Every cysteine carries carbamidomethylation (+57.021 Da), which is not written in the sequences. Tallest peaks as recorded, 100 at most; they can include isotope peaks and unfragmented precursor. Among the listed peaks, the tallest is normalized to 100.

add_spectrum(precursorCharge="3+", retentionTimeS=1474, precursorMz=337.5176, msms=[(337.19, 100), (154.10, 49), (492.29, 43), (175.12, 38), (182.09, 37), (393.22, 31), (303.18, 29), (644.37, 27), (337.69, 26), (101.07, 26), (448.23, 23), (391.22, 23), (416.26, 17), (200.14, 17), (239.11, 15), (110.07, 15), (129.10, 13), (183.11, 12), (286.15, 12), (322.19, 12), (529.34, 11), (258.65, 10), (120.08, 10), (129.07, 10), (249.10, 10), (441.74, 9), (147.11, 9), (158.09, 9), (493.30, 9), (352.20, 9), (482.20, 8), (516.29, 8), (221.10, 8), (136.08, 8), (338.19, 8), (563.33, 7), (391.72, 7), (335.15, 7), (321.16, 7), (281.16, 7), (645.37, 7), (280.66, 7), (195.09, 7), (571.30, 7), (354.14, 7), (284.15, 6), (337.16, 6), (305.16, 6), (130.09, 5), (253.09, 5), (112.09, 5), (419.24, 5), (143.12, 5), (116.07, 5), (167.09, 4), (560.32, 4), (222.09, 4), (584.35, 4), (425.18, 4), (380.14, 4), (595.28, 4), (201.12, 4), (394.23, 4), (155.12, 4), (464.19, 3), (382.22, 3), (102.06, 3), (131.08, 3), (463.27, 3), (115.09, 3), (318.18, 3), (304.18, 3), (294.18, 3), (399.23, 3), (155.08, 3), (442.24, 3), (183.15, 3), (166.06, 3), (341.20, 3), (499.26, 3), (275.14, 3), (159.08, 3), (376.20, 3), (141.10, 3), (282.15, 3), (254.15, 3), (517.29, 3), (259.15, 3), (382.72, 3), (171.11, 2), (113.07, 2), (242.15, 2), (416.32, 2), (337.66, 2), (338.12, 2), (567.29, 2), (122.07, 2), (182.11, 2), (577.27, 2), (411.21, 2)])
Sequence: GATHDILQR (confidence 99%)
Modifications: none
Precursor mass error: +0.5 ppm
Neutral mass: 1009.531 Da
Order not fixed by the main ion series: G1-A2
Labelled peaks:
175.12 y1
303.18 y2
644.37 y5
101.07 a2
391.22 y6^2
416.26 y3
110.07 imm. H
286.15 y2-NH3
529.34 y4
129.07 b2
441.74 y7^2
158.09 y1-NH3
482.20 b5
391.72 y6^2 13C
645.37 y5 13C
354.14 internal THD
112.09 imm. R-NH3
425.18 internal ATHD
595.28 b6
464.19 b5-H2O
304.18 y2 13C
399.23 y3-NH3
442.24 y7^2 13C
567.29 a6
577.27 b6-H2O

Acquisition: Biological source: Marchantia polymorpha. Conditions of this sample: run type: fraction series; material: thallus with rhizoids; pooled conditions: Tak-1, Tak-2, Mpfer-1, Mpmri-1; extract: strong cation exchange fractionation; fraction: SCX fraction 8. The proteins underwent trypsin digestion. Fragmentation was carried out by HCD, with Q Exactive Plus as the instrument.